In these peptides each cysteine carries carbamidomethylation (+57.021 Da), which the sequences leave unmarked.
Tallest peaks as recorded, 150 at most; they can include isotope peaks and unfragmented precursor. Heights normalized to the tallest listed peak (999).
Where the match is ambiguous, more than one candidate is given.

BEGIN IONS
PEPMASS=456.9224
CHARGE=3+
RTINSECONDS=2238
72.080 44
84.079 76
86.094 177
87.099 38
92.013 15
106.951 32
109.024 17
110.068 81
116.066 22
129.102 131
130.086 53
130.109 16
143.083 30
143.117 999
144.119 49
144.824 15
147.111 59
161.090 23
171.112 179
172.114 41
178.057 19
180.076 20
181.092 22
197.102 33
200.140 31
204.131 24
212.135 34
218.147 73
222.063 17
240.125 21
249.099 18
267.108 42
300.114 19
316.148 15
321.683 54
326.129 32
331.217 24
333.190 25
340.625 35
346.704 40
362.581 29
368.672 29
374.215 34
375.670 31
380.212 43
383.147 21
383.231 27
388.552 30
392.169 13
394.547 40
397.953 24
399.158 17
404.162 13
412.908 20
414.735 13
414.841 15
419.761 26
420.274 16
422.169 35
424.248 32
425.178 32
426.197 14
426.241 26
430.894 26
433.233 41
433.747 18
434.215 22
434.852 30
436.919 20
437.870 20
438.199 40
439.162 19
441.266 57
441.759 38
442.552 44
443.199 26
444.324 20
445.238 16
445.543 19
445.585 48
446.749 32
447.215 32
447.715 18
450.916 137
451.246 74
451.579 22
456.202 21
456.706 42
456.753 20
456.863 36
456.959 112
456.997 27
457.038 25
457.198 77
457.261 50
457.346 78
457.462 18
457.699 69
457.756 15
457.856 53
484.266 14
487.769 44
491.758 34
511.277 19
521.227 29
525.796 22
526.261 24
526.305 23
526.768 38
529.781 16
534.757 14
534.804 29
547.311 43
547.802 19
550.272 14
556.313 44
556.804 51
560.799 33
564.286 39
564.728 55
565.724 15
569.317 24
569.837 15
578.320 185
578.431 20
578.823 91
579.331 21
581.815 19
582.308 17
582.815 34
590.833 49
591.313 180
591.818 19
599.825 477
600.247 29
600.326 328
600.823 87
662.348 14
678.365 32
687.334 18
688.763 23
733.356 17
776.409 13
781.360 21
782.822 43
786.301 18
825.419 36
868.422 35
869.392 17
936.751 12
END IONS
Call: GLSTEHEK(carb)LLAK
ID confidence: 0.85
Other candidates: another sequence or form - 0.15
Elemental formula: C59H101N17O20
Share of listed intensity explained: 47%
Bonds covered: 6 of 11
Order taken from the database: G1-L2, T4-E5, H6-K8
Identified fragments: 147.111 = y1 | 218.147 = y2 | 444.324 = y4 | 441.266 = y7 2+ | 556.313 = y9 2+ | 599.825 = y10 2+ | 171.112 = b2 | 129.102 = y1-H2O | 130.086 = y1-NH3 | 200.140 = y2-H2O | 547.311 = y9-H2O 2+ | 547.802 = y9-NH3 2+ | 591.313 = y10-NH3 2+ | 368.672 = b7-H2O 2+ | 143.117 = a2 | 450.916 = precursor-H2O 3+ | 249.099 = internal EH-H2O | 267.108 = internal EH | 84.079 = immonium K-NH3 | 86.094 = immonium L/I | 87.099 = immonium L/I 13C | 144.119 = a2 13C | 172.114 = b2 13C | 591.818 = y10-NH3 2+ 13C | 600.326 = y10 2+ 13C | 600.823 = y10 2+ 13C2

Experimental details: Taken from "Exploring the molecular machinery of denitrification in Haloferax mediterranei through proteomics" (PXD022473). In terms of species, the sample is from Haloferax mediterranei ATCC 33500. Sample conditions: strain: R-4 (ATCC 33500); material: membrane fraction (detergent micelles); genotype: wild type; treatment: anaerobic with 50 mM nitrate (denitrifying); time: 6 days anaerobic incubation; medium: 20% salt water with 0.5% yeast extract; extract: Triton X-100 solubilised membrane proteins; method: reversed-phase peptide LC, positive ESI QTOF, Auto MS/MS. Peptides were generated by digestion with trypsin. Fragmentation technique: CID.